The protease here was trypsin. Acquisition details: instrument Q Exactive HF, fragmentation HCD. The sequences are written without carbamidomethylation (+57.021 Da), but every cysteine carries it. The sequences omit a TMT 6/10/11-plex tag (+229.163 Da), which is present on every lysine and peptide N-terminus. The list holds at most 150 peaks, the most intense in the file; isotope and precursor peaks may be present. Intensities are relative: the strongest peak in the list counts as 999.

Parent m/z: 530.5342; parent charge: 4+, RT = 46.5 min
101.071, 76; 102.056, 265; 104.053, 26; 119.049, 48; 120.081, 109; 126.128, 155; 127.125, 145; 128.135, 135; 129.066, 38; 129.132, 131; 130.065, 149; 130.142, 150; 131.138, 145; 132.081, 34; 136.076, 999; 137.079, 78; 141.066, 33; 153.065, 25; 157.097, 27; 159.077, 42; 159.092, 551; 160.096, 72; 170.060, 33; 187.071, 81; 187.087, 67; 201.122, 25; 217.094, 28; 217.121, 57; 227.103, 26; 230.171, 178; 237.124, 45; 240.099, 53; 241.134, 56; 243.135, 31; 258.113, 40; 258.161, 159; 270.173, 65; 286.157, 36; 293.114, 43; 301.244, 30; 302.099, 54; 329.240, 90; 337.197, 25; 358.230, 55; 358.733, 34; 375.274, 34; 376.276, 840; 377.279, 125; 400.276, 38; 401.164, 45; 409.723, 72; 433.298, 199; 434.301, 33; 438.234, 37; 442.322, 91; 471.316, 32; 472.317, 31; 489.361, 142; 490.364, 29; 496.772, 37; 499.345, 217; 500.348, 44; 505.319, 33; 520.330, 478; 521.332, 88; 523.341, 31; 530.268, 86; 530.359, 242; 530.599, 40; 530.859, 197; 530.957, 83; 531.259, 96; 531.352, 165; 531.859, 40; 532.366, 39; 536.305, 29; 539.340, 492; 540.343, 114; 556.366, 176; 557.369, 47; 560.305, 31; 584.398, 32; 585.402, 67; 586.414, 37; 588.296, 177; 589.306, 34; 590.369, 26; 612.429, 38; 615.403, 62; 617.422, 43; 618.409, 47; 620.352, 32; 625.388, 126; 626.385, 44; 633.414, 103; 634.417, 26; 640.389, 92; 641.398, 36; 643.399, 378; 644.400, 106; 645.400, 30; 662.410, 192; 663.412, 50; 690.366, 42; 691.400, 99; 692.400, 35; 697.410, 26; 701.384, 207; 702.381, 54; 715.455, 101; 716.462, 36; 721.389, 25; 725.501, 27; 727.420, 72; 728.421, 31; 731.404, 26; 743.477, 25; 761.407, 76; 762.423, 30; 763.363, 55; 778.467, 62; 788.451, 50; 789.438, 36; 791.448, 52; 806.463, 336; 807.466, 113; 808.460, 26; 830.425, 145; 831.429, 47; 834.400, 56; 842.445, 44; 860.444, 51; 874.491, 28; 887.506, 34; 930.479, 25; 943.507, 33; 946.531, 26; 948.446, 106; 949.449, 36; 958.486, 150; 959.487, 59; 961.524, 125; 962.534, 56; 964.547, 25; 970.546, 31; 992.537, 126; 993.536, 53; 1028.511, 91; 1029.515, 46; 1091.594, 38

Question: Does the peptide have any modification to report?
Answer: None.

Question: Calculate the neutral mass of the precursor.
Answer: 2118.108 Da. Working: subtract the proton mass 1.00728 from the m/z, then multiply by 4.

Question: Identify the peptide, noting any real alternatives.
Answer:
  VLNSYWVGEDSTYK - 99%

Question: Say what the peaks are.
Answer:
376.276,y_1
539.340,y_2
270.173,y_2++
640.389,y_3
727.420,y_4
842.445,y_5
1028.511,y_7
329.240,b_1
442.322,b_2
556.366,b_3
643.399,b_4
806.463,b_5
992.537,b_6
521.332,y_2-H2O
625.388,b_4-H2O
788.451,b_5-H2O
789.438,b_5-NH3
301.244,a_1
615.403,a_4
778.467,a_5
964.547,a_6
157.097,VG internal
159.077,GE-CO internal
187.071,GE internal
258.161,WV-CO internal
286.157,WV internal
302.099,GED internal
401.164,VGED internal
102.056,Imm-E
136.076,Imm-Y
159.092,Imm-W
230.171,whole tag
126.128,reporter
127.125,reporter
128.135,reporter
129.132,reporter
130.142,reporter
131.138,reporter
137.079,Imm-Y iso1
160.096,Imm-W iso1
377.279,y_1 iso1
540.343,y_2 iso1
557.369,b_3 iso1
641.398,y_3 iso1
644.400,b_4 iso1
645.400,b_4 iso2
728.421,y_4 iso1
807.466,b_5 iso1
993.536,b_6 iso1
1029.515,y_7 iso1

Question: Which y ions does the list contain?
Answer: y1, y2, y3, y4, y5 and y7.

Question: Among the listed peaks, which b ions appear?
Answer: b1, b2, b3, b4, b5 and b6.

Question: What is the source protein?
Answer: Large ribosomal subunit protein eL15 (Rpl15, P61314), residues 115 to 128; the same sequence is also encoded elsewhere (other genes: 1).

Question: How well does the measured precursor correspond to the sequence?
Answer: Theoretical m/z 530.5333; mass error +1.8 ppm.